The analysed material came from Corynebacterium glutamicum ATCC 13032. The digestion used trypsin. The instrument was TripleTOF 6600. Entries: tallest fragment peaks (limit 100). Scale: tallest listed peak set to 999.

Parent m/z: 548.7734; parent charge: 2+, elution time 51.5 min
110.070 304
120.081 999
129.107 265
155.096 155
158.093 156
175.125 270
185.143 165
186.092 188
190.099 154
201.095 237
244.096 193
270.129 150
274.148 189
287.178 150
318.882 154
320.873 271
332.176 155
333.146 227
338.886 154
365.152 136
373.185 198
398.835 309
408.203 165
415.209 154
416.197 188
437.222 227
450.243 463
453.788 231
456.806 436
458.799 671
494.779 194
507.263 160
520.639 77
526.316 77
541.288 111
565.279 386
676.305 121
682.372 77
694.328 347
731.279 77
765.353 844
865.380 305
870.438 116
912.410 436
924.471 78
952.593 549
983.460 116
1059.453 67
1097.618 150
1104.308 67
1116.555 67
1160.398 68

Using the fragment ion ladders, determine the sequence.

Converting the precursor at m/z 548.7734 (2+) to neutral mass gives 1095.532 Da.

y series (read from the C-terminus; start 19.018, water plus a proton):
y? 450.243: +431.225 = a gap, not read here
y? 565.279: +115.036 = D
y? 694.328: +129.049 = E
y? 765.353: +71.025 = A
y? 912.410: +147.057 = F
y? 983.460: +71.050 = A
MH+ - last y ion: 113.08 = L/I

What the steps support is LAFAED{431.225}; they leave the rest open. L = Leu or Ile.

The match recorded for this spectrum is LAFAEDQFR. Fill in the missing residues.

QFR accounts for the 431.225 gap (calc. 431.228).
The whole peptide comes to 1095.535 Da, against 1095.532 measured.

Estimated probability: 99%
Peak annotations:
y3: 450.243
y4: 565.279
y5: 694.328
y6: 765.353
y7: 912.410
y8: 983.460
y1-NH3: 158.093
y5-H2O: 676.305
immonium F: 120.081